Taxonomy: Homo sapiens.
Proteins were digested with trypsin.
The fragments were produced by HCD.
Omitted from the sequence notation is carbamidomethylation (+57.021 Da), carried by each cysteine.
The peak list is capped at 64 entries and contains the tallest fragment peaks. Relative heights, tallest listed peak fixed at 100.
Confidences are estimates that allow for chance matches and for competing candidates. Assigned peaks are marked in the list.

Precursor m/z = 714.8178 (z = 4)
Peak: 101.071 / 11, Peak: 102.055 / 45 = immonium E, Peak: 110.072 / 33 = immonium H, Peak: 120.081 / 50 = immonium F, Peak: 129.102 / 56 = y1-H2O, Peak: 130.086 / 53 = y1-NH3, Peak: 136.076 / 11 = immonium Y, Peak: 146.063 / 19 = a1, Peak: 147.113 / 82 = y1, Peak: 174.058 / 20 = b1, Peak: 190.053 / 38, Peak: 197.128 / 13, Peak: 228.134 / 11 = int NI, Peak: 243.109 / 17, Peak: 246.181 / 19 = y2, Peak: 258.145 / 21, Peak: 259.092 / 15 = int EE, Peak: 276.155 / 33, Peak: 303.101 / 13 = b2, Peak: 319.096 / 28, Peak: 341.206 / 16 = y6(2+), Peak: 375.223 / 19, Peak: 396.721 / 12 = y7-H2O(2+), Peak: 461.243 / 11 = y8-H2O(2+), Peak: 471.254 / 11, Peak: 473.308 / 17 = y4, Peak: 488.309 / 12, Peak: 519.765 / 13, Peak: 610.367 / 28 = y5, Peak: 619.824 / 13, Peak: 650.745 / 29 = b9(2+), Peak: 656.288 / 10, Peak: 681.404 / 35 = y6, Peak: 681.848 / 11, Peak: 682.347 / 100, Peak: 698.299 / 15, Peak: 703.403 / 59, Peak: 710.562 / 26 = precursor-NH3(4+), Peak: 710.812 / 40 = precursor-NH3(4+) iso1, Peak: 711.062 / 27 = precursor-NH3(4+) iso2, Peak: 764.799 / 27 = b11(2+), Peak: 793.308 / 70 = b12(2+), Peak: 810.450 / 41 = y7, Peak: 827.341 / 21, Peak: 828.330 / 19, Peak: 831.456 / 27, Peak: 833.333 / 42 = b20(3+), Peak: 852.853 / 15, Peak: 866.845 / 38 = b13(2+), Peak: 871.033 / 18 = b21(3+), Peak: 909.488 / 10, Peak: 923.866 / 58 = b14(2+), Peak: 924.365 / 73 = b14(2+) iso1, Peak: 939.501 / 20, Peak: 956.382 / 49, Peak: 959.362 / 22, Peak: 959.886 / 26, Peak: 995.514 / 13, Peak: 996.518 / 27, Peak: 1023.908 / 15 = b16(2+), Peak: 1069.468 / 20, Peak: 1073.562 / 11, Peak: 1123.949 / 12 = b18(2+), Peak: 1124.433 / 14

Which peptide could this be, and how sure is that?
[+42.0106]-MEEYHRHCDEVGFNAEEAHNIVK
P(correct): 99%

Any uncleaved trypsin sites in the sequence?
Missed cleavages: 1; C-terminal to R6.

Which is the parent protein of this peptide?
Dynein light chain Tctex-type 3 (DYNLT3, P51808), residues 1 to 23.

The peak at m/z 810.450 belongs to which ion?
The peak at m/z 810.450 comes from y7, that is, the last 7 residues (EAHNIVK), charge 1+.